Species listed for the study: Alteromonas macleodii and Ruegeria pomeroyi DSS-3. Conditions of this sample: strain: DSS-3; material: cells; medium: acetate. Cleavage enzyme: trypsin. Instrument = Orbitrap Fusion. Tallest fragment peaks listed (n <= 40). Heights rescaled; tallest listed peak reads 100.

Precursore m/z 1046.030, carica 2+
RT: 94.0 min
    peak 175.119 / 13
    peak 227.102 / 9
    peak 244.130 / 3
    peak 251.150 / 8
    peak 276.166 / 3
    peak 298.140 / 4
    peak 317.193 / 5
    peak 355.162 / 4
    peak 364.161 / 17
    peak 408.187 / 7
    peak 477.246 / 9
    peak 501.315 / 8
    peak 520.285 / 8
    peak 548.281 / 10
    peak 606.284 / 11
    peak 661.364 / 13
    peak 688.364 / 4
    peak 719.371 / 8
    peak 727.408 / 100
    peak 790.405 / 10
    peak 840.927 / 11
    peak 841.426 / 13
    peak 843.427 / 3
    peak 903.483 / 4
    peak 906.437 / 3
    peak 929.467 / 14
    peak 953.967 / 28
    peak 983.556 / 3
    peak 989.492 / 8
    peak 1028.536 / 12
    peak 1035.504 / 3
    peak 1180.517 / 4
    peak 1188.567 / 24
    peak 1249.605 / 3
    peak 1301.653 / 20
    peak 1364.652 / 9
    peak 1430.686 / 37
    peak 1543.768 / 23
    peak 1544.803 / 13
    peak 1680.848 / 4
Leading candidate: IAPEHLELC[+57.0215]VSDPEALAAR (firm)
Modified residues: carbamidomethylation on C9
Chemical formula: C90H147N25O30S
Matched intensity: 90%
Backbone bonds with an ion: 14 of 18
Protein: Histidinol dehydrogenase (hisD, Q5LL27)
Protein's organism: Ruegeria pomeroyi
Neutral mass: 2090.045 Da
Matched peaks:
    peak 175.119 / 13 y1
    peak 227.102 / 9 internal-PE
    peak 244.130 / 3 ?
    peak 251.150 / 8 internal-HL
    peak 276.166 / 3 ?
    peak 298.140 / 4 internal-APE
    peak 317.193 / 5 y3
    peak 355.162 / 4 ?
    peak 364.161 / 17 internal-PEH
    peak 408.187 / 7 ?
    peak 477.246 / 9 internal-PEHL
    peak 501.315 / 8 y5
    peak 520.285 / 8 a5
    peak 548.281 / 10 b5
    peak 606.284 / 11 internal-PEHLE
    peak 661.364 / 13 b6
    peak 688.364 / 4 ?
    peak 719.371 / 8 internal-PEHLEL
    peak 727.408 / 100 y7
    peak 790.405 / 10 b7
    peak 840.927 / 11 y15++
    peak 841.426 / 13 y15++ M+1
    peak 843.427 / 3 ?
    peak 903.483 / 4 b8
    peak 906.437 / 3 ?
    peak 929.467 / 14 y9
    peak 953.967 / 28 y17++
    peak 983.556 / 3 ?
    peak 989.492 / 8 y18++
    peak 1028.536 / 12 y10
    peak 1035.504 / 3 ?
    peak 1180.517 / 4 ?
    peak 1188.567 / 24 y11
    peak 1249.605 / 3 b11
    peak 1301.653 / 20 y12
    peak 1364.652 / 9 b12
    peak 1430.686 / 37 y13
    peak 1543.768 / 23 y14
    peak 1544.803 / 13 ?
    peak 1680.848 / 4 y15